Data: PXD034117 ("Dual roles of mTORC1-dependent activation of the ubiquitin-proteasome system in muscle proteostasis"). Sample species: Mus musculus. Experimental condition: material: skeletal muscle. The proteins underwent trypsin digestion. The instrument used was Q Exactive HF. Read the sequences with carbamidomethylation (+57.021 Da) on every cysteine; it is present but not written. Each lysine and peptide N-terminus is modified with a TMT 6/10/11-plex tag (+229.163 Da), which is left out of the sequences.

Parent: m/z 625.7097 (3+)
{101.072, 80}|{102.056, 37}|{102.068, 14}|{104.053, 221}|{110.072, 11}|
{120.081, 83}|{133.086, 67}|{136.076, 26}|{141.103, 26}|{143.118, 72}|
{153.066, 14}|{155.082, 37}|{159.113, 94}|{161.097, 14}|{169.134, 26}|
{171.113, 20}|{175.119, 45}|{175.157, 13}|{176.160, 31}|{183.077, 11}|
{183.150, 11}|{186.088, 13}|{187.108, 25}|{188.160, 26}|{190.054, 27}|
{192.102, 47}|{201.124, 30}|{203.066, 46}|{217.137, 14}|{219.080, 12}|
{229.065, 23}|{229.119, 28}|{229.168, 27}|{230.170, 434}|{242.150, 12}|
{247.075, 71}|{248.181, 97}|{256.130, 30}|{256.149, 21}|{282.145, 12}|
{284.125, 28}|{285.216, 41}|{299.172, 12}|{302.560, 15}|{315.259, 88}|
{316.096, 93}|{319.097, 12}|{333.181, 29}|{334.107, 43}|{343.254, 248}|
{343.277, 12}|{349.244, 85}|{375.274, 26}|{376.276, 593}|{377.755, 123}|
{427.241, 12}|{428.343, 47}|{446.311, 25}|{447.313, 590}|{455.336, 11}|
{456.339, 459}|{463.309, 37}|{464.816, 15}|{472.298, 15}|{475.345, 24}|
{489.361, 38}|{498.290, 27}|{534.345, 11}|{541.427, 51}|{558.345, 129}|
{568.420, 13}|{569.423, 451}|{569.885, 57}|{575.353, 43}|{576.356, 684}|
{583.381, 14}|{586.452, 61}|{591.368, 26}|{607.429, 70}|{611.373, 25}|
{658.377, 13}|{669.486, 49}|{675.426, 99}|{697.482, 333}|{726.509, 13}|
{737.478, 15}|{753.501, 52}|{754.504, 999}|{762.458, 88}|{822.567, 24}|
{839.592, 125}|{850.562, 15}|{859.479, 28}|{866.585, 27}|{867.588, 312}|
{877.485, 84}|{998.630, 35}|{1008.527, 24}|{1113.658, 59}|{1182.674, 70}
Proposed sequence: LLLQGLMDSVEAK
ID confidence: firm, 99%
Also possible: none found
Monoisotopic mass: 1874.0953 Da | Share of listed intensity explained: 80% | Bond coverage: 12 of 12 | Protein match: Proteasome adapter and scaffold protein ECM29 (Ecpas, Q6PDI5) | Order not fixed by the main ion series: none
Annotation: b5 at 754.504, y3 at 576.356, y1 at 376.276, y2 at 447.313, b2 at 456.339, b3 at 569.423, tag ion at 230.170, b4 at 697.482, b6 at 867.588, b1 at 343.254, imm M at 104.053, y3-H2O at 558.345, a6 at 839.592, y4 at 675.426, int. SV-CO at 159.113, int. MDS-H2O at 316.096, a1 at 315.259, y5 at 762.458, y6 at 877.485, imm Q at 101.072, int. GL-CO at 143.118, int. MD at 247.075, b9-H2O at 1182.674, b8 at 1113.658, a3 at 541.427, a4 at 669.486, a2 at 428.343, int. DS at 203.066, int. MDS at 334.107, imm E at 102.056, b7 at 998.630, int. VE-CO at 201.124, y6-H2O at 859.479, int. VE at 229.119, int. SV at 187.108, y7 at 1008.527, int. GL at 171.113, b6-NH3 at 850.562, b5-NH3 at 737.478, int. QG at 186.088, a5 at 726.509, int. MD-CO at 219.080, int. LQG at 299.172, int. LQ at 242.150